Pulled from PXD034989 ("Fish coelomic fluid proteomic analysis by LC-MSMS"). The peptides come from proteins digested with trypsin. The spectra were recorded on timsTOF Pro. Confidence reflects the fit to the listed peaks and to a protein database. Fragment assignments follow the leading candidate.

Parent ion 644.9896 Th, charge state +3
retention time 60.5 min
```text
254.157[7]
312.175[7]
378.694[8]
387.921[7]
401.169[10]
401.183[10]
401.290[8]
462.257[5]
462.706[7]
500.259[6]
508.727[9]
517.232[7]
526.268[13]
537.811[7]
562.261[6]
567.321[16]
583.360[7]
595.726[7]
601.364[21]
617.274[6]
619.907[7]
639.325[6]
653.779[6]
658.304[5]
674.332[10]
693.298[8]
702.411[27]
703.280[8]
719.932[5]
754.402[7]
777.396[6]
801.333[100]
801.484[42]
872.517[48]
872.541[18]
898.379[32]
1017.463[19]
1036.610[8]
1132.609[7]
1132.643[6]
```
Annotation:
y3 +LIR	401.290
y5 +EA	601.364
y6 +T	702.411
y7 +V	801.484
y8 +A	872.517
y10 +PY	1132.643
b2 +RP	254.157
b5 +SAN	526.268
b7 +C(cam)D	801.333
b7^2	401.169
b8 +P	898.379
y5-H2O	583.360
p-NH3^3	639.325
Proposed peptide: RPSANC(cam)DPYAVTEALIR, probability 0.50 or RPSANC(cam)DPYAVTEAIIR, probability 0.50
The sequence fits with Ile and with Leu.